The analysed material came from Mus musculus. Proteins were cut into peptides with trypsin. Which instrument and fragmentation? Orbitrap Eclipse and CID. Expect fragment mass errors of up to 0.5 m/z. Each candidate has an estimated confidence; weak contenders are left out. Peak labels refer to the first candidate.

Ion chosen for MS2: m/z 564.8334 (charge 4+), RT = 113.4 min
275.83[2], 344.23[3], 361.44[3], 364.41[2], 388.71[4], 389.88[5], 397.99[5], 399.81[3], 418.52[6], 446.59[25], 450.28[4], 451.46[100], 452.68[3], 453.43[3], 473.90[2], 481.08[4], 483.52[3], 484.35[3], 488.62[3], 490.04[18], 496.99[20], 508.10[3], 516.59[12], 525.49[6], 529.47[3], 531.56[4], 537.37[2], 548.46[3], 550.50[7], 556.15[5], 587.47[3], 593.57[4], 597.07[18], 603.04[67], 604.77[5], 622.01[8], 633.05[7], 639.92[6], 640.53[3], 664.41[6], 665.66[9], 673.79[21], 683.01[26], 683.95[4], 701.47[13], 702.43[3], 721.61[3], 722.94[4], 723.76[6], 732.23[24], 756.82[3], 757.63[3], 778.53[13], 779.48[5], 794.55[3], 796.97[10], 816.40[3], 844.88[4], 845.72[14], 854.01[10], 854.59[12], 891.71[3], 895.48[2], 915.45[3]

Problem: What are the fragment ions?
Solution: y1 +K(tmtpro) 451.46, y2 +V 550.50, y3 +D 665.66, y4 +E 794.55, y6++ +VV 496.99, b1 +(tmtpro)-I 418.52, b3 +FV 664.41, b4 +G 721.61, b5 +G 778.53, b6 +L 891.71, b6++ 446.59, b7++ +S 490.04, b12++ 732.23, b14++ +ED 854.01, b8-H2O++ 516.59, b11-H2O++ 673.79, b5 isotope 779.48

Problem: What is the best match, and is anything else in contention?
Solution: (tmtpro)-IFVGGLSANTVVEDVK(tmtpro)
Conf.: 99%

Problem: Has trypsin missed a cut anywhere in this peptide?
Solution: Missed cleavages: none.

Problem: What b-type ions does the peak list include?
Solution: b1, b3, b4, b5, b6, b7, b12 and b14.